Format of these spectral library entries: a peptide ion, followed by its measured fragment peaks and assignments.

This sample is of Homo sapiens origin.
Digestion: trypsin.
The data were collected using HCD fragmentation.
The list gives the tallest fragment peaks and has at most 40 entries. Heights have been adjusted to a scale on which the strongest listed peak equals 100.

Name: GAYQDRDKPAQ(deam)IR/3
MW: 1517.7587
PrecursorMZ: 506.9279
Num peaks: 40
185.128 13
249.123 14
281.149 7
288.203 38 y2
292.129 14 b3
293.171 57 y5 2+
352.676 27
366.675 41
368.691 27
371.169 7
401.214 7
403.692 6
414.684 30
416.207 12
417.244 7 y3
464.241 22 y11 3+
487.916 7 y12 3+
488.283 27 y4
492.779 22 y8 2+
494.907 13
500.916 60 precursor-H2O 3+
515.257 22 internal-DRDK
520.240 6
532.279 12
538.267 8
548.220 18
550.294 15 y9 2+
585.336 96 y5
595.288 6
605.814 23 y10-NH3 2+
614.324 63 y10 2+
643.318 34
647.289 16
695.856 100 y11 2+
704.342 14
732.342 52
736.374 39
806.374 25
828.356 43
934.436 40 b8
Estimated confidence: 0.99

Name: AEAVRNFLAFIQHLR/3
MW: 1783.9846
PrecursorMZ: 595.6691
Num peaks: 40
102.055 12 imm E
110.071 12 imm H
120.081 79 imm F
166.776 13
173.092 19 a2
175.118 18 y1
201.087 27 b2
233.164 11
288.203 20 y2
333.706 18 y5 2+
380.708 44
394.707 20 b7 2+
407.239 39 y6 2+
425.261 27 y3
437.250 38
451.750 11
499.301 9 y8 2+
536.291 8 y4-NH3
553.319 100 y4
589.665 10 precursor-H2O 3+
590.657 8
641.337 14 b6
666.403 72 y5
757.943 12
760.401 11
784.453 8 y13-NH3 2+
784.944 12
788.404 67 b7
792.960 39 y13 2+
793.461 67 y13 2+ isotope
813.471 69 y6
857.489 12
858.482 8
861.424 9
884.510 84 y7
901.488 38 b8
972.523 80 b9
997.593 10 y8
1025.525 9
1119.590 37 b10
Estimated confidence: 0.99

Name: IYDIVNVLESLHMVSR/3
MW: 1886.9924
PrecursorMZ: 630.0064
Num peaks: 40
185.165 64 internal-IV-CO
186.124 19 internal-VN-CO
201.123 36 internal-SL
213.160 27 internal-IV
214.119 33 internal-VN
218.150 16
229.119 30 internal-DI
249.160 88 a2
277.155 28 b2
313.187 14 internal-VNV
328.186 19 internal-DIV
392.182 63 b3
442.228 15 internal-DIVN
444.256 24
492.260 21 y4
529.204 20
536.285 23 y9 2+
541.303 14
642.848 39
659.413 23
676.271 33
692.374 36 y12 2+
742.404 20 y6
789.352 41
790.451 15
798.517 15
806.431 23 y14 2+
829.433 56 y7
838.428 31
887.501 96
888.478 35
894.971 35
902.439 16
958.475 78 y8
1000.586 25
1001.503 17
1071.560 100 y9
1147.654 22
1170.627 23 y10
1284.672 43 y11
Estimated confidence: 0.99

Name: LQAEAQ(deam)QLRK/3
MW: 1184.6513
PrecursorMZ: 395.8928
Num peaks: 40
183.077 12 internal-AE-H2O
200.103 4 internal-QA
201.087 43 internal-AE
208.097 12
225.123 14 b2-NH3
242.150 21 b2
272.123 8 internal-AEA
288.203 7
303.213 12 y2
312.119 22
328.198 10
329.145 8 internal-QAE
337.203 8 y5 2+
352.194 7
372.721 52 y6 2+
383.154 4
416.303 20
428.238 32 y7-H2O 2+
437.244 16 y7 2+
463.740 9
464.243 10 y8-NH3 2+
472.762 98 y8 2+
519.270 16
527.785 36 y9-H2O 2+
528.279 100 y9-NH3 2+
536.790 11 y9 2+
544.356 49 y4
598.325 4
616.342 16
655.385 4
656.372 4 y5-NH3
673.398 46 y5
726.355 9
727.410 13 y6-NH3
744.436 94 y6
816.420 4
855.464 4 y7-H2O
873.481 26 y7
886.381 8
944.514 10 y8
Estimated confidence: 0.95